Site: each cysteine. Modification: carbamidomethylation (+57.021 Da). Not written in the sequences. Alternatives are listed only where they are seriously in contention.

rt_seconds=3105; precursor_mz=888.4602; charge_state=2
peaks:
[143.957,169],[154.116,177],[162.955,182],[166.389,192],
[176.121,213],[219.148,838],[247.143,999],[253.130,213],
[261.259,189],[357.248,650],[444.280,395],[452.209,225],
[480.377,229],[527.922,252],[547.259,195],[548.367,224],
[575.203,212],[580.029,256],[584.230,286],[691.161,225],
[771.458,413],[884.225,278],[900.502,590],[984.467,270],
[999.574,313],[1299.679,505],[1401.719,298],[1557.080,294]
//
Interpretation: VFETGQDVEVDLSPLK
Probability: 90%
Competing matches: -
Modified residues: none
Chemical formula: C79H126N18O28
Calculated mass: 1774.8989 Da
Precursor mass error: +3.9 ppm
Bonds covered: 7 of 15
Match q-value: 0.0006
Species: Mycolicibacterium smegmatis
Precursor neutral mass: 1774.906 Da
Marked peaks:
| m/z | ion |
|---|---|
| 219.148 | a2 |
| 247.143 | b2 |
| 357.248 | y3 |
| 444.280 | y4 |
| 771.458 | y7 |
| 900.502 | y8 |
| 999.574 | y9 |
| 1299.679 | y12 |

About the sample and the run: The origin of the sample is Mycolicibacterium smegmatis. The sample: material: cells; genotype: ApeB-FLAG; treatment: anhydrotetracycline induction; dose: 10 ng/mL anhydrotetracycline; time: stationary phase (24 h); medium: Middlebrook 7H9 with 0.2% glycerol and 0.05% Tween 80; extract: anti-FLAG immunoprecipitation eluate. Enzyme used for proteolysis: trypsin. Mass spectrometer: Orbitrap Fusion Lumos. Fragmentation method: HCD.